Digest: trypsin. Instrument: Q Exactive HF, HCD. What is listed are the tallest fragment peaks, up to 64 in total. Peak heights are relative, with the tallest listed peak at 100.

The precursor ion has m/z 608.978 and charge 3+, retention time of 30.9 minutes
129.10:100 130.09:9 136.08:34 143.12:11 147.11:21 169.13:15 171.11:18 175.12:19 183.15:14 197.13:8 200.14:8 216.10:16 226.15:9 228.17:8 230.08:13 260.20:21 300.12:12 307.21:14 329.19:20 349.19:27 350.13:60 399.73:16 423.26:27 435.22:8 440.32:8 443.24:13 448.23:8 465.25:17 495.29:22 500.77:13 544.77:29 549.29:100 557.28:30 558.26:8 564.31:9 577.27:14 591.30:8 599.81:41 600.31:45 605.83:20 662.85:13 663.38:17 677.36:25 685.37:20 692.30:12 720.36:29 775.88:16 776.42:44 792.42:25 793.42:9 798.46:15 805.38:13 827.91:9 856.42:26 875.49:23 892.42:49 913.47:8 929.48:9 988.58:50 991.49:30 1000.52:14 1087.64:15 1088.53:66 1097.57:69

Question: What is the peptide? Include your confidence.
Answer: LGSQDNLPSDIKNNPGR [secure]

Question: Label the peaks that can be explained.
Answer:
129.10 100 none
130.09 9 none
136.08 34 none
143.12 11 a2
147.11 21 none
169.13 15 none
171.11 18 b2
175.12 19 y1
183.15 14 none
197.13 8 none
200.14 8 none
216.10 16 none
226.15 9 none
228.17 8 none
230.08 13 none
260.20 21 none
300.12 12 internal-PSD
307.21 14 none
329.19 20 y3
349.19 27 none
350.13 60 none
399.73 16 y7++
423.26 27 none
435.22 8 none
440.32 8 none
443.24 13 y4
448.23 8 y8-H2O++
465.25 17 none
495.29 22 none
500.77 13 y9++
544.77 29 none
549.29 100 y10++
557.28 30 y5
558.26 8 none
564.31 9 none
577.27 14 none
591.30 8 none
599.81 41 none
600.31 45 none
605.83 20 y11++
662.85 13 y12++
663.38 17 none
677.36 25 none
685.37 20 y6
692.30 12 none
720.36 29 y13++
775.88 16 y14-NH3++
776.42 44 none
792.42 25 none
793.42 9 none
798.46 15 y7
805.38 13 none
827.91 9 y15++
856.42 26 y16++
875.49 23 none
892.42 49 none
913.47 8 y8
929.48 9 none
988.58 50 none
991.49 30 none
1000.52 14 y9
1087.64 15 none
1088.53 66 none
1097.57 69 y10
Probable co-eluting peptide: KVLVVSITSNR (2+), giving 228.17 is b2 | 440.32 is b4 | 677.36 is y6 | 776.42 is y7 | 875.49 is y8 | 988.58 is y9 | 1087.64 is y10